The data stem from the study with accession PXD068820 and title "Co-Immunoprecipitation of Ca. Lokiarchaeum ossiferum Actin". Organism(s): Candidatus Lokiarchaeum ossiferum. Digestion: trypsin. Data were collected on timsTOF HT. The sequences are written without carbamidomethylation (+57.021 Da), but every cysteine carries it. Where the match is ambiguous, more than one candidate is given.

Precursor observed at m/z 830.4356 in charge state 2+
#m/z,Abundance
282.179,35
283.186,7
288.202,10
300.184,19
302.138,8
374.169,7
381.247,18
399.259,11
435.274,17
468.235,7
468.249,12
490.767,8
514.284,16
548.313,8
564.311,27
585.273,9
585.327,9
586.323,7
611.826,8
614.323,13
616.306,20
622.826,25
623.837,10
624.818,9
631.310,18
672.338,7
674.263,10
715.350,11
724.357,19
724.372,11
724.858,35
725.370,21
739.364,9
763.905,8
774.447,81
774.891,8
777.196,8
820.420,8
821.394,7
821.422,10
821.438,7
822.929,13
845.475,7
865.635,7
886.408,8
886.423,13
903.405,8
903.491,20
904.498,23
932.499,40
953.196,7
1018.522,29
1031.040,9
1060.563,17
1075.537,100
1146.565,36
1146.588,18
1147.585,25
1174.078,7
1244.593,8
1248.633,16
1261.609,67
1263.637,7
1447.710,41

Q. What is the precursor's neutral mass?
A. First m/z − 1.00728, then × 2: 1658.857 Da.

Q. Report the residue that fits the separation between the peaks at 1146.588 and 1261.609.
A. A residue mass of 115.027, that of aspartate (D), matches the observed gap of 115.021.

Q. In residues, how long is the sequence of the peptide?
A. The peptide has 15 residues.

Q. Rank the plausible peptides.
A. IVSVDAGDEPIEFLR (very strong)

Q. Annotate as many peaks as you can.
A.
288.202	y2
435.274	y3
564.311	y4
774.447	y6
903.491	y7
1018.522	y8
1075.537	y9
1146.588	y10
1261.609	y11
631.310	y11++
1447.710	y13
724.357	y13++
399.259	b4
514.284	b5
585.327	b6
886.408	b9
1244.593	y11-NH3
672.338	y12-NH3++
715.350	y13-H2O++
282.179	b3-H2O
381.247	b4-H2O
739.364	b8-H2O
821.422	precursor-H2O++
1147.585	y10 isotope

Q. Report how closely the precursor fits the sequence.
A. Calc. m/z 830.4331, error +3.1 ppm.